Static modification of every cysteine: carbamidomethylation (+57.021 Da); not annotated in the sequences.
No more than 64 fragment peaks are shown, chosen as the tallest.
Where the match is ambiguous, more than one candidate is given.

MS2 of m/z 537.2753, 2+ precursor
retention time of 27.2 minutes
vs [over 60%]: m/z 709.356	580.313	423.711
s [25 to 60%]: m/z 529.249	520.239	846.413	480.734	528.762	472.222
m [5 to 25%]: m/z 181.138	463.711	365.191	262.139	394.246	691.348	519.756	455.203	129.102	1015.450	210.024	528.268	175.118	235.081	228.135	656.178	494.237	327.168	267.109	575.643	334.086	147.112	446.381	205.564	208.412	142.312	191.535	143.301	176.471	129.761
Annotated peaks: {"181.138": "y1", "394.246": "y3", "580.313": "y5", "709.356": "y6", "846.413": "y7", "423.711": "y7^2", "480.734": "y8^2", "228.135": "b2", "365.191": "b3", "494.237": "b4", "691.348": "y6-H2O", "472.222": "y8-NH3^2", "528.268": "prec-H2O^2", "528.762": "prec-NH3^2", "267.109": "int(HE)"}
Plausible peptides:
1. INHEGEVNR[+6.0201] | 99%
Molecular formula: C37[13C]6H70N16O16 | Precursor error: +0.3 ppm | Explained intensity: 62% | Cleavages seen: 6 of 8 | Neutral mass: 1072.536 Da | Order not fixed by the main ion series: G5-E6, V7-N8

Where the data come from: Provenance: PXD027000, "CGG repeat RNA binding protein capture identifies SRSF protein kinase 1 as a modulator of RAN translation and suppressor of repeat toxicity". Taxonomy: Homo sapiens. The sample: strain: HEK293T; material: cells; extract: FLAG pull-down of PP7-tagged RNA. The peptides result from digestion with trypsin. Fragment spectra were generated by HCD and measured on Orbitrap Fusion.